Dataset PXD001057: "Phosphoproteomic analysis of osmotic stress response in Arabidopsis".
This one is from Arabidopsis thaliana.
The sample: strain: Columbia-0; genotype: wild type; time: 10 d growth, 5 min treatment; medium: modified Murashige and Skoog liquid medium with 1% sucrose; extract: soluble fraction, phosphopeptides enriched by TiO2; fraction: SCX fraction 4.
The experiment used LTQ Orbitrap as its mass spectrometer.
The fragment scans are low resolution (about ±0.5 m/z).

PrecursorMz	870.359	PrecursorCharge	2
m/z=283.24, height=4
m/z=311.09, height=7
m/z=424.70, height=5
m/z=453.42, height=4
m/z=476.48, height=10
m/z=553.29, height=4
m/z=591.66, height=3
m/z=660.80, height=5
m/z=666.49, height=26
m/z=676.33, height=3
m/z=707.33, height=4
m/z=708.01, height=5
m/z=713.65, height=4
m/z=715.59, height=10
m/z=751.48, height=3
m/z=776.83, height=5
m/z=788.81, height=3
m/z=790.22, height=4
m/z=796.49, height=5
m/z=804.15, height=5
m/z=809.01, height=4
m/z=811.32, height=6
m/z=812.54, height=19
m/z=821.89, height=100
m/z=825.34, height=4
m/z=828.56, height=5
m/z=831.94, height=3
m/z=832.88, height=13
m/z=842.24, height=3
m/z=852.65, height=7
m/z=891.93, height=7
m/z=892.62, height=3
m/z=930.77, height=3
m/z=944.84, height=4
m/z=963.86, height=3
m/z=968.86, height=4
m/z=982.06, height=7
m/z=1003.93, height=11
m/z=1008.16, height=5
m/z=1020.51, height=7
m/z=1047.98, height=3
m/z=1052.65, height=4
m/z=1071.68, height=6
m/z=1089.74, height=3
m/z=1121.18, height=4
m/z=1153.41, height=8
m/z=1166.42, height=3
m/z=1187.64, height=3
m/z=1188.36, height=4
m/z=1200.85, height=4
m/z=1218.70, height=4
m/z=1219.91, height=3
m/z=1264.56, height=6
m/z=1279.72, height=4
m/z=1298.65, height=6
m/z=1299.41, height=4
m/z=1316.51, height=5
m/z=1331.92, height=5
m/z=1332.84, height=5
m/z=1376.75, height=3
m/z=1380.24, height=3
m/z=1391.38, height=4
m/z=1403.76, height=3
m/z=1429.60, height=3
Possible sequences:
#1 YFLES[Phospho]EDNADLESK (99%)
Modified residues: phosphorylation on S5
Bond coverage: 5 of 13
From protein: Vacuolar sorting protein 39 (VPS39, Q8L5Y0)
Position in protein: 416-429
Identified fragments:
m/z 666.49: y12-H3PO4++
m/z 715.59: y12++
m/z 476.48: y4
m/z 1020.51: y9
m/z 1264.56: b10
m/z 1298.65: y11-H2O
m/z 1316.51: y11
m/z 553.29: b4
m/z 1218.70: y11-H3PO4
m/z 283.24: a2
m/z 1279.72: b11-H3PO4
m/z 1187.64: y10
m/z 1089.74: y10-H3PO4
m/z 1429.60: y12
m/z 751.48: b6-H3PO4
m/z 1166.42: b10-H3PO4